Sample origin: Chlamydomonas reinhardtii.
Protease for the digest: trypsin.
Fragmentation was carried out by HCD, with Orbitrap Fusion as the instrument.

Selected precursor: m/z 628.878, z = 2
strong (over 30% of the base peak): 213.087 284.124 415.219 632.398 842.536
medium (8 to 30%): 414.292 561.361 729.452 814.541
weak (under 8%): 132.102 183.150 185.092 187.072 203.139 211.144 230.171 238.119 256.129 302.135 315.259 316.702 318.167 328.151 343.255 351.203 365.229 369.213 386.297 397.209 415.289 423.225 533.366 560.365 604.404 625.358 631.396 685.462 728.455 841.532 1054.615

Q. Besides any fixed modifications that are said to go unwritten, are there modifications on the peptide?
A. Yes (a TMT 6/10/11-plex tag on the N-terminus).

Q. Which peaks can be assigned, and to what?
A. y1 132.102, y2 203.139, y3 318.167, y4 415.219, y6 625.358, b1 343.255, b2 414.292, b3 561.361, b4 632.398, b5 729.452, b6 842.536, b8 1054.615, y4-H2O 397.209, a1 315.259, a2 386.297, a3 533.366, a4 604.404, a6 814.541, internal-PL-CO 183.150, internal-PD-CO 185.092, internal-DA 187.072, internal-PL 211.144, internal-PD 213.087, internal-PDA 284.124, internal-PLPD 423.225, tag ion 230.171

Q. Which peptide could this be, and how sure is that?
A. [+229.1629]-LAFAPLPDAL (99%)